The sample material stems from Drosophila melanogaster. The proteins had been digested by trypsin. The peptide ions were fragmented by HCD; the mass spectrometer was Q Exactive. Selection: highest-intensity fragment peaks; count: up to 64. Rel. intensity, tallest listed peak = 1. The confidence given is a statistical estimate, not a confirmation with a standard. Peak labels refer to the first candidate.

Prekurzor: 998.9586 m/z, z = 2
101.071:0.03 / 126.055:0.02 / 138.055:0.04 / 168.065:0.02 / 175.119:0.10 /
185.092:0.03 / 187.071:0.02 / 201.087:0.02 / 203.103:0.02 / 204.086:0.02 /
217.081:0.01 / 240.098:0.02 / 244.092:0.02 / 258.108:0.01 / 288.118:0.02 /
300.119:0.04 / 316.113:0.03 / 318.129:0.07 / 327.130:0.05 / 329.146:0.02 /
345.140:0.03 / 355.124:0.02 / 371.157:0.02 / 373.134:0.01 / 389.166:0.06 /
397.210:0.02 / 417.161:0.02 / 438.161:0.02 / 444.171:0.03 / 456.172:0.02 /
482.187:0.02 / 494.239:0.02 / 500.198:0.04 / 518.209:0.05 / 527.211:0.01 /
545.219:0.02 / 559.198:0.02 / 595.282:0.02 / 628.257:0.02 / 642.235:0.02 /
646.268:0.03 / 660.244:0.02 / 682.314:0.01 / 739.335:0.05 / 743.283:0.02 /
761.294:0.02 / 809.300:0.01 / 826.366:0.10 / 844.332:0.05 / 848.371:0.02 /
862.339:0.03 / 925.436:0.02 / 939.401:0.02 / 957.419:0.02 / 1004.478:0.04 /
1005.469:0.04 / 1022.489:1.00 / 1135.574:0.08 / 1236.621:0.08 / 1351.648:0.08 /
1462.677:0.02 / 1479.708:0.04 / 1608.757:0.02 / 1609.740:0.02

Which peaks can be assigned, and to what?
| m/z | ion |
|---|---|
| 175.12 | y1 |
| 494.24 | y4 |
| 595.28 | y5 |
| 682.31 | y6 |
| 739.34 | y7 |
| 826.37 | y8 |
| 925.44 | y9 |
| 1022.49 | y10 |
| 1135.57 | y11 |
| 1236.62 | y12 |
| 1351.65 | y13 |
| 1479.71 | y14 |
| 1608.76 | y15 |
| 203.10 | b2 |
| 318.13 | b3 |
| 389.17 | b4 |
| 518.21 | b5 |
| 646.27 | b6 |
| 761.29 | b7 |
| 862.34 | b8 |
| 1004.48 | y10-H2O |
| 1005.47 | y10-NH3 |
| 1462.68 | y14-NH3 |
| 185.09 | b2-H2O |
| 300.12 | b3-H2O |
| 371.16 | b4-H2O |
| 500.20 | b5-H2O |
| 628.26 | b6-H2O |
| 743.28 | b7-H2O |
| 844.33 | b8-H2O |
| 957.42 | b9-H2O |
| 187.07 | int(DA) |
| 201.09 | int(AE) |
| 217.08 | int(TD) |
| 240.10 | int(EQ-H2O) |
| 244.09 | int(QD) |
| 258.11 | int(EQ) |
| 288.12 | int(TDA) |
| 316.11 | int(DAE) |
| 327.13 | int(QDT-H2O) |
| 329.15 | int(AEQ) |
| 345.14 | int(QDT) |
| 355.12 | int(EQD-H2O) |
| 373.13 | int(EQD) |
| 417.16 | int(TDAE) |
| 444.17 | int(DAEQ) |
| 101.07 | imm. Q |

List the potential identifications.
- TTDAEQDTIPVSGSTGFDR (99%)

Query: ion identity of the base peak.
m/z 1022.489 is y10: the last 10 residues (PVSGSTGFDR), charge 1+.

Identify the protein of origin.
Heterochromatin protein 1 (Su(var)205, P05205), residues 127 to 145.

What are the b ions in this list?
b2, b3, b4, b5, b6, b7 and b8.

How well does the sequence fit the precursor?
Error in ppm: +0.3 (calculated m/z 998.9583).